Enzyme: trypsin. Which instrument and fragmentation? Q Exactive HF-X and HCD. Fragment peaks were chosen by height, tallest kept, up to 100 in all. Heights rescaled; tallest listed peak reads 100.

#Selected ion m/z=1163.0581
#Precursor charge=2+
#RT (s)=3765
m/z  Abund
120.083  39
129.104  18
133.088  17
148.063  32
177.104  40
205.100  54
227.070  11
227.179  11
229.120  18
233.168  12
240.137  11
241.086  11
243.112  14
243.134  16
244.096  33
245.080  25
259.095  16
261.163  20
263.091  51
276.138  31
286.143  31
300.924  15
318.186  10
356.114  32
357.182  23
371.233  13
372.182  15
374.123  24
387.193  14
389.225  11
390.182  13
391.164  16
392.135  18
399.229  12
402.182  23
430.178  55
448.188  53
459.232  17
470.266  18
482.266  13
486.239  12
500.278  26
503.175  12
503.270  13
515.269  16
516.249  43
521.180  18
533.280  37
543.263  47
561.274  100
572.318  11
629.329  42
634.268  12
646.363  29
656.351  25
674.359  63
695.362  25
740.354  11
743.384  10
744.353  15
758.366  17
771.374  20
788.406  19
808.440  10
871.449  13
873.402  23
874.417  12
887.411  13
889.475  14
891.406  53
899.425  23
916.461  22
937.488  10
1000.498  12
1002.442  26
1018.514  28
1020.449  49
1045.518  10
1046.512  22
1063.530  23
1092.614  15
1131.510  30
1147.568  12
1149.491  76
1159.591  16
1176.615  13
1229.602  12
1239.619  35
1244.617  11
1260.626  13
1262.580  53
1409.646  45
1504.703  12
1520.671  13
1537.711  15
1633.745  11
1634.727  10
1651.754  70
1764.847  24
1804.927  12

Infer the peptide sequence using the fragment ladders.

The precursor's neutral mass is 2324.102 Da, given m/z 1163.0581 and charge 2+.

y series, read from the C-terminus, starting from water plus a proton (19.018):
y1 148.063: +129.045 = E
y2 263.091: +115.028 = D
y3 392.135: +129.044 = E
y4 521.180: +129.045 = E
y5 634.268: +113.088 = L/I
y7 891.406: +257.138 = maybe E + K, or R + T; order not shown
y8 1020.449: +129.043 = E
y9 1149.491: +129.042 = E
y10 1262.580: +113.089 = L/I
y11 1409.646: +147.066 = F
y12 1537.711: +128.065 = Q
y13 1651.754: +114.043 = N
y14 1764.847: +113.093 = L/I
Remainder from the last y ion to MH+: 560.26 = a stretch that the mass alone does not identify

b ladder, starting at 1.007 for a proton, read from the N-terminus:
b2 205.100: +204.093 = maybe F + G; order not shown
b3 276.138: +71.038 = A
b5 448.188: +172.050 = maybe D + G; order not shown
b6 561.274: +113.086 = L/I
b7 674.359: +113.085 = L/I
b8 788.406: +114.047 = N
b9 916.461: +128.055 = Q
b10 1063.530: +147.069 = F
b11 1176.615: +113.085 = L/I
b? 1804.927: +628.312 = a stretch that the mass alone does not identify

So far the sequence reads [204.093 Da]A[172.050 Da]LLNQFLEE[257.138 Da]LEEDE, with masses in place of the unread parts. I and L are not distinguished.

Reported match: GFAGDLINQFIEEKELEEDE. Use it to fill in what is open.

204.093 = GF (calculated 204.090)
172.050 = GD (calculated 172.048)
257.138 = KE (calculated 257.138)
Its calculated mass is 2324.070 Da, and the precursor gives 2324.102.

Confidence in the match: 0.99
Assignments:
  561.274 b6
  1149.491 y9
  1651.754 y13
  674.359 b7
  430.178 b5-H2O
  205.100 b2
  891.406 y7
  1262.580 y10
  448.188 b5
  263.091 y2
  1020.449 y8
  543.263 b6-H2O
  1409.646 y11
  177.104 a2
  120.083 imm. F
  533.280 a6
  244.096 int. AGD
  148.063 y1
  286.143 int. GDL
  276.138 b3
  646.363 a7
  1002.442 y8-H2O
  500.278 int. IEEK
  245.080 y2-H2O
  656.351 b7-H2O
  374.123 y3-H2O
  1764.847 y14
  357.182 int. AGDL
  873.402 y7-H2O
  1063.530 b10
  916.461 b9
  1046.512 b10-NH3
  771.374 b8-NH3
  261.163 int. FI
  788.406 b8
  521.180 y4
  392.135 y3
  229.120 int. DL
  391.164 int. FAGD
  1159.591 b11-NH3
  259.095 int. EE
  372.182 int. IEE
  1537.711 y12
  243.112 int. NQ
  387.193 int. EEK
  390.182 int. NQF
  503.270 int. INQF
  1176.615 b11
  1520.671 y12-NH3
  371.233 int. KEL
  874.417 y14-NH3^2+
  1804.927 b16
  399.229 int. GDLI
  634.268 y5
  233.168 int. FI-CO
  227.179 int. LI
  389.225 int. QFI
  1633.745 y13-H2O
  241.086 int. EE-H2O
  1634.727 y13-NH3
  1045.518 b10-H2O